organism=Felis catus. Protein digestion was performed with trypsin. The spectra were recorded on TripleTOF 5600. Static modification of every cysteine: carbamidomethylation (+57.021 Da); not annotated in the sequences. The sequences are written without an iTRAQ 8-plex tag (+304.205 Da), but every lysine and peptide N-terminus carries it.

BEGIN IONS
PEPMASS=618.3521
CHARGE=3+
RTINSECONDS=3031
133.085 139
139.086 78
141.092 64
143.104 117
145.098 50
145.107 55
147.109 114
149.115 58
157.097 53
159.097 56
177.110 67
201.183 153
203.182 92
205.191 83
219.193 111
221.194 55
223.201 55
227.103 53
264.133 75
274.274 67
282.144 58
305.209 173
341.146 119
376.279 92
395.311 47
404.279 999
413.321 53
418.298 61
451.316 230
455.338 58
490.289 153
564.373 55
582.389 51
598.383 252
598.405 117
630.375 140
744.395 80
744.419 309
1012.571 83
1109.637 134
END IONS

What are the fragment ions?
227.103 = internal PE; 264.133 = internal PPS-H2O; 282.144 = internal PPS; 305.209 = intact tag; 341.146 = internal PEN; 376.279 = a(1); 404.279 = b(1); 451.316 = y(1); 598.383 = y(2); 630.375 = b(3); 744.419 = b(4); 1012.571 = y(6); 1109.637 = y(7)

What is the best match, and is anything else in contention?
VPENPPSMVFK [0.99]

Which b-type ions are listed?
b1, b3 and b4.

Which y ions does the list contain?
y1, y2, y6 and y7.

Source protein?
Transgelin (TAGLN, A0ABI8ADB1), residues 108 to 118.